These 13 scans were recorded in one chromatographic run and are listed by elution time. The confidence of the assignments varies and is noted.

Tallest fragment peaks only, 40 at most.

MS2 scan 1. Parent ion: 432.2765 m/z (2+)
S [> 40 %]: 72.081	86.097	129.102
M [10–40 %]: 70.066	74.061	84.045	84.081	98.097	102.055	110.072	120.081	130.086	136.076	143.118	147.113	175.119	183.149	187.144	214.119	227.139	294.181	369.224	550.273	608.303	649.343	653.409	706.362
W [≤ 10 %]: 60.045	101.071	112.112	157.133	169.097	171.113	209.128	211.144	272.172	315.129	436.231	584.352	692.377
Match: [+26.0157]-AIGVKPPR
Match confidence: about even, 40%
Identified fragments: 86.097 -> L/I immonium, 72.081 -> V immonium, 183.149 -> a2, 84.081 -> K-NH3 immonium, 70.066 -> P immonium, 653.409 -> y6, 175.119 -> y1, 369.224 -> y3, 272.172 -> y2, 211.144 -> b2

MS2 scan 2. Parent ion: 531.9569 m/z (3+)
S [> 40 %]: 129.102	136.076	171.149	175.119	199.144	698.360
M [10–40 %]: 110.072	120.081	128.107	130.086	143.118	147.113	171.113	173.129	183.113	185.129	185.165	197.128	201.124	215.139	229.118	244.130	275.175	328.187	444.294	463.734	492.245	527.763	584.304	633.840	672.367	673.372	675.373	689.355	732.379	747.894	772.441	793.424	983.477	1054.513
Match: VVEVLAGH[+57.0215]GHLYSR
Match confidence: about even, 60%
Also possible: VVEVLAGHGH[+57.0215]LYSR (less likely, 15%)
Identified fragments for the first candidate: 171.149 -> a2, 136.076 -> Y immonium, 698.360 -> y12²⁺, 175.119 -> y1, 199.144 -> b2, 201.124 -> internal VE-CO, 584.304 -> y10²⁺, 110.072 -> H immonium, 527.763 -> y9²⁺, 229.118 -> internal VE, 732.379 -> y6, 633.840 -> y11²⁺, 463.734 -> y7²⁺, 492.245 -> y8²⁺, 689.355 -> y12-H2O²⁺, 983.477 -> y8, 328.187 -> b3, 1054.513 -> y9, 747.894 -> y13²⁺, 185.129 -> internal LA

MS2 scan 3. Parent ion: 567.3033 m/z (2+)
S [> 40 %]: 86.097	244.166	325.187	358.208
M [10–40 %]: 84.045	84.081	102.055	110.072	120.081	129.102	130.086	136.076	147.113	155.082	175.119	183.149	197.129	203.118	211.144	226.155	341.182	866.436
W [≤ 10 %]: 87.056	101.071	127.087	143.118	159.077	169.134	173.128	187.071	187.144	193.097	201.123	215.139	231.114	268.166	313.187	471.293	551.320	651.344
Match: [+26.0157]-AGLSQSLFER
Match confidence: less likely, 35%
Identified fragments: 86.097 -> L/I immonium, 120.081 -> F immonium, 155.082 -> b2, 175.119 -> y1, 84.045 -> E-H2O immonium, 102.055 -> E immonium, 866.436 -> y7, 101.071 -> Q immonium, 127.087 -> a2, 651.344 -> y5, 268.166 -> b3

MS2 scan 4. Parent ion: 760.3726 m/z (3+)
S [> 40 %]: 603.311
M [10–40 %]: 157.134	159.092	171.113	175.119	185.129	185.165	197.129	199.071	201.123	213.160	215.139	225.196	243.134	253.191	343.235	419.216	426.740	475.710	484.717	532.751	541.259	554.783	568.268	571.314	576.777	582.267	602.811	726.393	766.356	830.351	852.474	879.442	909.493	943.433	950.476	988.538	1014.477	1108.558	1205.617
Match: QNEQM[+15.9949]HALLAIALTM[+31.9898]YPMR
Match confidence: less likely, 30%
Also possible: QNEQM[+15.9949]HALLAIALTMYPM[+31.9898]R (less likely, 10%)
Identified fragments for the first candidate: 576.777 -> b10²⁺, 175.119 -> y1, 1014.477 -> y8, 830.351 -> y6, 541.259 -> b9²⁺, 568.268 -> b10-NH3²⁺, 943.433 -> y7, 532.751 -> b9-NH3²⁺, 484.717 -> b8²⁺, 475.710 -> b8-H2O²⁺

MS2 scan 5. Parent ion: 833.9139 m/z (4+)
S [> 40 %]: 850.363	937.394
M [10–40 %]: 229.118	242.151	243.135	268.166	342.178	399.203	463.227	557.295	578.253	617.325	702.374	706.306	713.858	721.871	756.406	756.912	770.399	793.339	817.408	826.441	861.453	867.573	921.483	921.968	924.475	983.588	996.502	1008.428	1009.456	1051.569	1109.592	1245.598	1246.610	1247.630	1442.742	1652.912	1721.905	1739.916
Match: APVYLFEQVQHNLLSPPFGWASGSQDSNSR isolated at M+1
Match confidence: highly likely, 90%
Calculated mass: 3330.6058 Da
Intensity explained: 55%
From protein: E3 ubiquitin-protein ligase UBR4 (UBR4, Q5T4S7)
Protein positions: 872-901
Identified fragments: 937.394 -> y9, 850.363 -> y8, 399.203 -> internal PPFG, 1008.428 -> y10, 578.253 -> y5, 770.399 -> b13²⁺, 1739.916 -> b15, 463.227 -> y4, 861.453 -> b15-H2O²⁺, 1721.905 -> b15-H2O, 793.339 -> y7, 706.306 -> y6, 713.858 -> b12²⁺, 342.178 -> internal PPF, 1652.912 -> b14, 268.166 -> b3

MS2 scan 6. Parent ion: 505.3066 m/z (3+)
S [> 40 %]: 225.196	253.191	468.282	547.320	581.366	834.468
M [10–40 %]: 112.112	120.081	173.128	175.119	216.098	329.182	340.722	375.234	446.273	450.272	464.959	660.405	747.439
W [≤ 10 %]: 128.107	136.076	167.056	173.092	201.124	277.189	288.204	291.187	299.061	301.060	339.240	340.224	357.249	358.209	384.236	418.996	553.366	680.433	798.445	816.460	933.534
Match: [+26.0157]-LISQIVSSITASLR
Match confidence: highly likely, 90%
Calculated mass: 1512.8875 Da
Intensity explained: 85%
Identified fragments: 547.320 -> y5, 468.282 -> b4, 581.366 -> b5, 834.468 -> y8, 225.196 -> a2, 253.191 -> b2, 446.273 -> y4, 450.272 -> b4-H2O, 175.119 -> y1, 375.234 -> y3, 747.439 -> y7, 216.098 -> internal SQ, 660.405 -> y6, 112.112 -> a1, 173.128 -> internal IS-CO, 329.182 -> internal ISQ, 816.460 -> y8-H2O, 201.124 -> internal IS, 680.433 -> b6, 358.209 -> y3-NH3, 340.224 -> b3, 288.204 -> y2, 933.534 -> y9, 173.092 -> internal TA

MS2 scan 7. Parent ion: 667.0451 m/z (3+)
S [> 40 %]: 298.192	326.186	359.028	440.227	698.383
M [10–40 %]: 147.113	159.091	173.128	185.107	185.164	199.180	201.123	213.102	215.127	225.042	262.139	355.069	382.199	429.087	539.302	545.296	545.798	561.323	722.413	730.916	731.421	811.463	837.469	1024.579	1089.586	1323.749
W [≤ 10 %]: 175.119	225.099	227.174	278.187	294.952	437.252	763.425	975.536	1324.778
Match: [+26.0157]-IWNVHSVLNVLHSLVDK
Match confidence: highly likely, 85%
Calculated mass: 1998.1051 Da
Intensity explained: 66%
From protein: Eukaryotic translation initiation factor 3 subunit L (EIF3L, Q9Y262)
Protein positions: 221-237
Identified fragments: 298.192 -> a2, 698.383 -> y6, 326.186 -> b2, 440.227 -> b3, 731.421 -> y13²⁺ 13C, 147.113 -> y1, 382.199 -> b6²⁺, 811.463 -> y7, 837.469 -> y15²⁺, 262.139 -> y2, 561.323 -> y5, 545.798 -> b9²⁺ 13C, 545.296 -> b9²⁺, 730.916 -> y13²⁺, 159.091 -> W immonium, 201.123 -> internal SL, 1024.579 -> y9, 1323.749 -> y12, 173.128 -> internal SL-CO, 1089.586 -> b9, 539.302 -> b4, 975.536 -> b8, 437.252 -> internal HSVL, 763.425 -> b13²⁺, 225.099 -> internal HS

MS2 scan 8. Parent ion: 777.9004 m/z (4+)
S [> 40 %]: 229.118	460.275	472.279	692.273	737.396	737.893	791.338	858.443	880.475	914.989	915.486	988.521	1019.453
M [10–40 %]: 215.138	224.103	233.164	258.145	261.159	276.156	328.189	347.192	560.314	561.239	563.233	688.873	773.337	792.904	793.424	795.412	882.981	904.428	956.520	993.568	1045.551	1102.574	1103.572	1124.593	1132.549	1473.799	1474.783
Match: MASC[+57.0215]LEVLDLFLNQPHM[+15.9949]VLSSFVLAEK isolated at M+1
Match confidence: almost certain, 99%
Calculated mass: 3106.5541 Da
Intensity explained: 82%
From protein: Fatty acid synthase (FASN, P49327)
Protein positions: 2088-2114
Identified fragments: 915.486 -> y16²⁺ 13C, 737.893 -> y13²⁺ 13C, 1019.453 -> b9, 737.396 -> y13²⁺, 988.521 -> y17²⁺, 692.273 -> b6, 791.338 -> b7, 229.118 -> internal EV, 914.989 -> y16²⁺, 858.443 -> y15²⁺, 880.475 -> y8, 460.275 -> y4, 1473.799 -> y13, 233.164 -> internal LF-CO, 347.192 -> y3, 1102.574 -> y19²⁺, 328.189 -> internal VLD, 688.873 -> y12²⁺, 956.520 -> y17-CH4SO²⁺, 993.568 -> y9, 276.156 -> y2, 258.145 -> y2-H2O, 261.159 -> internal LF, 773.337 -> b7-H2O, 563.233 -> b5, 1132.549 -> b10, 882.981 -> y16-CH4SO²⁺, 792.904 -> y14-NH3²⁺, 904.428 -> b8

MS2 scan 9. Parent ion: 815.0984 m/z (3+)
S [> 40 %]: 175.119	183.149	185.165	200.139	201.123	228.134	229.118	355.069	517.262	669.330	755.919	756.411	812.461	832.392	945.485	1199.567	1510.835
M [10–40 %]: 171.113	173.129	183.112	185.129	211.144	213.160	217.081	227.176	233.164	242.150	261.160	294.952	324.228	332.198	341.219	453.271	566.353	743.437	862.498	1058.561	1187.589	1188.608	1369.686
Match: TDM[+15.9949]ENLVLPILEILYHVEER isolated at M+1
Match confidence: highly likely, 85%
Calculated mass: 2441.2512 Da
Intensity explained: 37%
From protein: Dymeclin (DYM, Q7RTS9)
Protein positions: 370-389
Identified fragments: 755.919 -> y12²⁺, 175.119 -> y1, 945.485 -> y7, 832.392 -> y6, 812.461 -> y13²⁺, 669.330 -> y5, 1510.835 -> y12, 1058.561 -> y8, 217.081 -> b2, 453.271 -> internal PILE, 566.353 -> internal PILEI, 324.228 -> internal LPI, 1187.589 -> y9

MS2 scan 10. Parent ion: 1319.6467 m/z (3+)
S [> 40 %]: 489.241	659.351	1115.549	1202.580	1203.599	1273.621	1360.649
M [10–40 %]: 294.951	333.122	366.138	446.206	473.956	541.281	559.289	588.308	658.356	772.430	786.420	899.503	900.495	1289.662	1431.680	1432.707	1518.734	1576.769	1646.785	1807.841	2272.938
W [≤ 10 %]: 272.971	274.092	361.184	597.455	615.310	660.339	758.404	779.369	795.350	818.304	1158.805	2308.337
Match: TC[+57.0215]ALLVQLFDQSAQ[+0.9840]SYQELLQSASASPMDIAVQEGR isolated at M+1
Match confidence: about even, 40%
Also possible: TC[+57.0215]ALLVQLFDQSAQSYQELLQSASASPMDIAVQEGR isolated at M+2 (less likely, 30%); TC[+57.0215]ALLVQLFDQ[+0.9840]SAQSYQELLQSASASPMDIAVQEGR isolated at M+1 (less likely, 10%); TC[+57.0215]ALLVQLFDQSAQSYQ[+0.9840]ELLQSASASPMDIAVQEGR isolated at M+1 (less likely, 5%)
From protein: Exportin-7 (XPO7, Q9UIA9)
Protein positions: 457-492
Identified fragments for the first candidate: 1115.549 -> y10, 1202.580 -> y11, 1360.649 -> y13, 1273.621 -> y12, 489.241 -> y4, 659.351 -> y6, 1518.734 -> y15, 333.122 -> b3, 446.206 -> b4, 1431.680 -> y14, 541.281 -> b5-H2O, 899.503 -> b8, 658.356 -> b6, 559.289 -> b5, 1576.769 -> b14, 786.420 -> b7, 1646.785 -> y16, 772.430 -> y7, 588.308 -> y5, 1289.662 -> b11, 361.184 -> y3

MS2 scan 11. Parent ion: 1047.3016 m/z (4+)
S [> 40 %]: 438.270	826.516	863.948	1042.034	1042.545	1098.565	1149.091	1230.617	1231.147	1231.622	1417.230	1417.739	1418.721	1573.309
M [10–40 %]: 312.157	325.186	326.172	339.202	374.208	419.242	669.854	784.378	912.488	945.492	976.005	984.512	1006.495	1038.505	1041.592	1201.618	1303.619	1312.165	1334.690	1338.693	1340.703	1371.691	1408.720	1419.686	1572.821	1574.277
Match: GVLSVITEELPDVPLYYTLDQLSSTIHC[+57.0215]NTPSLLQLR isolated at M+1
Match confidence: highly likely, 90%
Calculated mass: 4184.1715 Da
Intensity explained: 67%
From protein: tRNA (guanine(26)-N(2))-dimethyltransferase (TRMT1, Q9NXH9)
Protein positions: 430-466
Identified fragments: 1042.545 -> precursor-H2O⁴⁺, 1417.739 -> y24²⁺ 13C, 863.948 -> y15²⁺, 1149.091 -> y20²⁺, 1042.034 -> y18²⁺, 438.270 -> b5-H2O, 1098.565 -> y19²⁺, 1230.617 -> y21²⁺, 826.516 -> y7, 1417.230 -> y24²⁺, 1312.165 -> y22²⁺, 312.157 -> internal PDV, 339.202 -> b4-H2O, 1338.693 -> y11, 976.005 -> y17-NH3²⁺, 1408.720 -> y24-NH3²⁺, 1041.592 -> b10, 1201.618 -> y10, 374.208 -> internal PLY, 984.512 -> y17²⁺, 1572.821 -> b28²⁺, 326.172 -> internal LPD, 669.854 -> y11²⁺

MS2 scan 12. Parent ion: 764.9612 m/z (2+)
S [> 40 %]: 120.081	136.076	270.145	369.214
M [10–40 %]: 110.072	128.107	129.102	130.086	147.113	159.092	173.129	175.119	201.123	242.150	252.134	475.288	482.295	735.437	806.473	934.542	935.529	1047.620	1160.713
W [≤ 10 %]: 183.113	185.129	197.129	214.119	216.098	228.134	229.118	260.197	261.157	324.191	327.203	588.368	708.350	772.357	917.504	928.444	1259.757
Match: [+42.0106]-INVLLQAFISQLK
Match confidence: highly likely, 85%
Calculated mass: 1527.9025 Da
Intensity explained: 79%
From protein: U5 small nuclear ribonucleoprotein 200 kDa helicase (SNRNP200, O75643)
Protein positions: 1059-1071
Identified fragments: 270.145 -> b2, 369.214 -> b3, 120.081 -> F immonium, 173.129 -> internal IS-CO, 1047.620 -> y9, 934.542 -> y8, 1160.713 -> y10, 128.107 -> a1, 147.113 -> y1, 475.288 -> y4, 806.473 -> y7, 201.123 -> internal IS, 129.102 -> y1-H2O, 482.295 -> b4, 242.150 -> a2, 130.086 -> y1-NH3, 252.134 -> b2-H2O, 735.437 -> y6, 917.504 -> y8-NH3, 183.113 -> internal IS-H2O, 1259.757 -> y11, 261.157 -> internal FI, 216.098 -> internal SQ, 588.368 -> y5, 260.197 -> y2, 214.119 -> internal NV, 327.203 -> internal NVL

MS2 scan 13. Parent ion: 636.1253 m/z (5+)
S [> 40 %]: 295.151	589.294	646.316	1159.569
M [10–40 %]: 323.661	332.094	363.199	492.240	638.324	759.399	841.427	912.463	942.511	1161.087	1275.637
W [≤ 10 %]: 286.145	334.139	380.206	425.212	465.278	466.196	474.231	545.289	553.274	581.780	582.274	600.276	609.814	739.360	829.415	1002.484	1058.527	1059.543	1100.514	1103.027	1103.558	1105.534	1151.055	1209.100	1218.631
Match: IPDRPYSLFEGMAGAIHFLSDVLGPETSR isolated at M+1
Match confidence: highly likely, 90%
Calculated mass: 3174.5808 Da
Intensity explained: 78%
From protein: LanC-like protein 2 (LANCL2, Q9NS86)
Protein positions: 410-438
Identified fragments: 646.316 -> y6, 295.151 -> y5²⁺, 589.294 -> y5, 1159.569 -> b21²⁺, 492.240 -> y4, 323.661 -> y6²⁺, 363.199 -> y3, 638.324 -> b11²⁺, 942.511 -> b8, 1275.637 -> b11, 759.399 -> y7, 1209.100 -> b22²⁺, 739.360 -> b13²⁺, 829.415 -> b7, 380.206 -> y7²⁺, 474.231 -> y4-H2O, 545.289 -> b9²⁺, 286.145 -> y5-H2O²⁺, 609.814 -> b10²⁺, 1151.055 -> b21-NH3²⁺, 334.139 -> internal FEG

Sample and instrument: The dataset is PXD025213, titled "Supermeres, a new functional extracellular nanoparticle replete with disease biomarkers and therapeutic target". Species sampled: Homo sapiens. Ultracentrifugation and iodixanol gradient isolation, RIPA lysis, SDS-PAGE gel run-in, in-gel trypsin digestion, C18 nanoLC 180 min gradient, Q Exactive Plus data-dependent MS/MS. The digest was prepared with trypsin. Acquisition details: instrument Q Exactive Plus, fragmentation HCD.